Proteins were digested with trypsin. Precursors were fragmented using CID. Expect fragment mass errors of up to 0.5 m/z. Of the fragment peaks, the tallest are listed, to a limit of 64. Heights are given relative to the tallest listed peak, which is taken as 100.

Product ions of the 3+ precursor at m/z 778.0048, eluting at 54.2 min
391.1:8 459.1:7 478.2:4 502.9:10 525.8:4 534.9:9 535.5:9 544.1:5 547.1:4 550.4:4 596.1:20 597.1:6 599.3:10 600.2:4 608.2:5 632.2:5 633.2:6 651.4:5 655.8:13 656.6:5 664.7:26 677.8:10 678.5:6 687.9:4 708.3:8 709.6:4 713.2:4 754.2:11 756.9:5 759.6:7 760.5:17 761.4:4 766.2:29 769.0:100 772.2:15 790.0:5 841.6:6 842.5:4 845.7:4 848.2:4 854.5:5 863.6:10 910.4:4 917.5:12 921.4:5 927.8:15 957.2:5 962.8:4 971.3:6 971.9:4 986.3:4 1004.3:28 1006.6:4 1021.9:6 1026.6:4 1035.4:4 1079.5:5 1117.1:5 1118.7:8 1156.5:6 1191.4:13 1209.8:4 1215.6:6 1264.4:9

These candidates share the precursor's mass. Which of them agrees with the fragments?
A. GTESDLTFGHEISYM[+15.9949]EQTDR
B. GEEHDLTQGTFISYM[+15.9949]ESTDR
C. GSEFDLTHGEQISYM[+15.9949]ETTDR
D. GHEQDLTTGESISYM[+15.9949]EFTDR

GEEHDLTQGTFISYM[+15.9949]ESTDR, candidate B. Matching b and y ions: 8 for A, 22 for B, 5 for C and 9 for D.

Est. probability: 99%
Annotation: y3 = 391.1, y4 = 478.2, y6 = 754.2, y8 = 1004.3, y8²⁺ = 502.9, y10 = 1264.4, b8 = 910.4, b10²⁺ = 534.9, b11 = 1215.6, b11²⁺ = 608.2, b12²⁺ = 664.7, b13²⁺ = 708.3, b14²⁺ = 790.0, b15²⁺ = 863.6, b16²⁺ = 927.8, b18²⁺ = 1021.9, b19²⁺ = 1079.5, y8-H2O = 986.3, b11-H2O²⁺ = 599.3, b12-H2O²⁺ = 655.8, prec-H2O³⁺ = 772.2